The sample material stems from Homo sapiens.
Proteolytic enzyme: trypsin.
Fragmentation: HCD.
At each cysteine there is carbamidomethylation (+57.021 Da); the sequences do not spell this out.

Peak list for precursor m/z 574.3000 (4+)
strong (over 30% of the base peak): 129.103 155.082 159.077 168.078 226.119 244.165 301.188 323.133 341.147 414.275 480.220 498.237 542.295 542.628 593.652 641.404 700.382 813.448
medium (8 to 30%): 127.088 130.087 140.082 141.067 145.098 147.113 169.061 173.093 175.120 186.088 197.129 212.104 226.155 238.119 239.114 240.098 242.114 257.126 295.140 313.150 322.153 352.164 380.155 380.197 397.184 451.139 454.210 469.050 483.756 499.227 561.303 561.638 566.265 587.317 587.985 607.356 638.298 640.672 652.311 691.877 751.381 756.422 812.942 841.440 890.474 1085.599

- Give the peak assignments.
  593.652: y19(3+); 301.188: y3; 813.448: y9; 129.103: y1-H2O; 641.404: y7; 542.628: y17(3+) iso1; 155.082: int PG; 226.119: int PQ; 542.295: y17(3+); 700.382: y15(2+); 244.165: y2; 159.077: int TG; 498.237: b6-H2O; 168.078: b2-H2O; 341.147: b4-NH3; 414.275: y4; 652.311: b8-H2O; 240.098: b3-NH3; 756.422: y8; 169.061: b2-NH3; 186.088: b2; 173.093: int AT; 127.088: int PG-CO; 380.197: int PGPQ; 257.126: b3; 812.942: y17(2+); 239.114: b3-H2O; 841.440: y18(2+); 607.356: y13(2+); 561.638: y18(3+) iso1; 397.184: b5-H2O; 147.113: y1; 313.150: int GTPG; 226.155: y2-H2O; 561.303: y18(3+); 141.067: int TG-H2O; 691.877: y15-NH3(2+); 130.087: y1-NH3; 145.098: int AT-CO; 1085.599: y12

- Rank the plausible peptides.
  QGATGTPGPQGEKGSKGDGGLIGPK
Confidence: 99%
Competing matches: none

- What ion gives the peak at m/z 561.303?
  At m/z 561.303: y18(3+), corresponding to the last 18 residues (GPQGEKGSKGDGGLIGPK), charge 3+.

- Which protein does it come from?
  Macrophage receptor MARCO (MARCO, Q9UEW3), residues 216 to 240.

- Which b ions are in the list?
  b2 and b3.